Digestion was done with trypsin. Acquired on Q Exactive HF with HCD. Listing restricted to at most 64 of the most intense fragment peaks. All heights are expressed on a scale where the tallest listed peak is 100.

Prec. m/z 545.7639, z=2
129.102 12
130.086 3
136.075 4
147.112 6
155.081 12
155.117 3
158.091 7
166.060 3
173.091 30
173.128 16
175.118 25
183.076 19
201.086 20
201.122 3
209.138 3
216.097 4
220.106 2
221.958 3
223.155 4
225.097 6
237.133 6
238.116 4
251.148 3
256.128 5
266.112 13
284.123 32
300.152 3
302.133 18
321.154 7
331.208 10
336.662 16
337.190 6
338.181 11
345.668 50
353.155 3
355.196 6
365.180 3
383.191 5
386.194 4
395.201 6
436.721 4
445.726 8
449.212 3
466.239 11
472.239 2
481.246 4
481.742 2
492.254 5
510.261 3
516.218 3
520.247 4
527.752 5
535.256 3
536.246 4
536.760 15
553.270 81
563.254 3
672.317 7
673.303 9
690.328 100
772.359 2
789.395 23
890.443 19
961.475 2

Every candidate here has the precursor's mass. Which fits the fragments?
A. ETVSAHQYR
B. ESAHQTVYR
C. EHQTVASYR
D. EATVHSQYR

D
Matched b and y ions per candidate: 5 for A, 4 for B, 4 for C and 14 for D.

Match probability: 0.99
Peak assignments: 175.12 [y1]; 338.18 [y2]; 466.24 [y3]; 553.27 [y4]; 690.33 [y5]; 345.67 [y5(2+)]; 789.40 [y6]; 395.20 [y6(2+)]; 890.44 [y7]; 445.73 [y7(2+)]; 961.48 [y8]; 481.25 [y8(2+)]; 201.09 [b2]; 302.13 [b3]; 158.09 [y1-17]; 321.15 [y2-17]; 449.21 [y3-17]; 535.26 [y4-18]; 536.25 [y4-17]; 672.32 [y5-18]; 673.30 [y5-17]; 336.66 [y5-18(2+)]; 386.19 [y6-18(2+)]; 436.72 [y7-18(2+)]; 472.24 [y8-18(2+)]; 183.08 [b2-18]; 284.12 [b3-18]; 383.19 [b4-18]; 520.25 [b5-18]; 173.09 [a2]; 536.76 [precursor-18(2+)]; 173.13 [int(TV-28)]; 201.12 [int(TV)]; 209.14 [int(VH-28)]; 216.10 [int(SQ)]; 225.10 [int(HS)]; 237.13 [int(VH)]; 353.16 [int(HSQ)]; 516.22 [int(HSQY)]; 136.08 [imm(Y)]